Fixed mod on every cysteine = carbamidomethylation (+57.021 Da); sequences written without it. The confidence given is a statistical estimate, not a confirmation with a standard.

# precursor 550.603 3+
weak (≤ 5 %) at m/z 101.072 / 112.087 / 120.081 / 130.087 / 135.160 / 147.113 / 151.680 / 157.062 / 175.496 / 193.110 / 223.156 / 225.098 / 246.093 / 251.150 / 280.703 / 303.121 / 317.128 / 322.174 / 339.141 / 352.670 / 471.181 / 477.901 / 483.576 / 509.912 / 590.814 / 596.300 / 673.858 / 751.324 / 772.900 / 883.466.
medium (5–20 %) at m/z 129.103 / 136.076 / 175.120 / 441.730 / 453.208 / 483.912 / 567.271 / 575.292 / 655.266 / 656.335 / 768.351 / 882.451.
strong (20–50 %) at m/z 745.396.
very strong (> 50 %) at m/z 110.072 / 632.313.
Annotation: 101.072 = imm(Q), 110.072 = imm(H), 112.087 = imm(R-NH3), 175.120 = y1, 223.156 = int(LH-CO), 225.098 = int(SH), 246.093 = int(MN), 251.150 = int(LH), 317.128 = int(MNA), 339.141 = b3, 441.730 = y8++, 453.208 = b8++, 483.576 = y13+++, 575.292 = y5, 590.814 = y11++, 632.313 = y6, 655.266 = b6, 656.335 = y12++, 745.396 = y7, 751.324 = b7-NH3, 768.351 = b7, 882.451 = y8
First choice: NSHMNALHLGSQANR
Confidence: firm
Elemental formula: C66H108N26O22S | Calculated monoisotopic mass: 1648.7852 Da | Share of listed intensity explained: 77% | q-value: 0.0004 | Source protein: Glucose-6-phosphate 1-dehydrogenase (G6PD, P11413) | Residues: 122-136 | Protein's organism: Homo sapiens | Cleavage: one end was not made by the enzyme

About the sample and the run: Sampled organism(s): Homo sapiens. Sample details: material: brain tumor tissue; clinical group: meningioma. The protease here was trypsin. Spectra from Q Exactive, fragmentation method HCD.